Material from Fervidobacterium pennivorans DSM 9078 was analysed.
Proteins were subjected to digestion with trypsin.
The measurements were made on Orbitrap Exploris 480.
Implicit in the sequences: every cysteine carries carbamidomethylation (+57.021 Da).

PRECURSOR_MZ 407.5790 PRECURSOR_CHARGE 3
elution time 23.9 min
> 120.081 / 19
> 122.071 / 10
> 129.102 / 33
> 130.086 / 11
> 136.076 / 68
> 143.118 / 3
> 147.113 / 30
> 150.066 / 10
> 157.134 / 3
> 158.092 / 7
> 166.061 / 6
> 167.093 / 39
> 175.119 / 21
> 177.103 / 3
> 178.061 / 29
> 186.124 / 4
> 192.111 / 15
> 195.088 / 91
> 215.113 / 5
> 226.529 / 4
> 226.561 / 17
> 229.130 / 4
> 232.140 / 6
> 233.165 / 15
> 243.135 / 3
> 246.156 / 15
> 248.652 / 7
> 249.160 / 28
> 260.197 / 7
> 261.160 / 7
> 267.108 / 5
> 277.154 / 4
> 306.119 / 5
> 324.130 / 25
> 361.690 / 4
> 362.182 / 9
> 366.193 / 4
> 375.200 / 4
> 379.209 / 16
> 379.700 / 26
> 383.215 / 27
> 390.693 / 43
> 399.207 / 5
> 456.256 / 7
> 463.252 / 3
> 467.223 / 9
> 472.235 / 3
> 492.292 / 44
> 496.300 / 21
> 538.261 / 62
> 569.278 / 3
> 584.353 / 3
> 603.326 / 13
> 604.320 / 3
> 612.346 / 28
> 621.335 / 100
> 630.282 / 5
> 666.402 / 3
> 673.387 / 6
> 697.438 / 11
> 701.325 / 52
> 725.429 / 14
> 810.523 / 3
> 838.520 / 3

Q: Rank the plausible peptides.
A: {"LRGEVGIIHAR": "99%"}

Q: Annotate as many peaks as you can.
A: 158.09 y_1-NH3+ | 175.12 y_1+ | 192.11 y_3++ | 229.13 y_2-NH3+ | 246.16 y_2+ | 248.65 y_4++ | 366.19 y_3-NH3+ | 383.22 y_3+ | 456.26 b_4+ | 496.30 y_4+ | 584.35 a_6+ | 612.35 b_6+ | 666.40 y_6+ | 697.44 a_7+ | 725.43 b_7+ | 810.52 a_8+ | 838.52 b_8+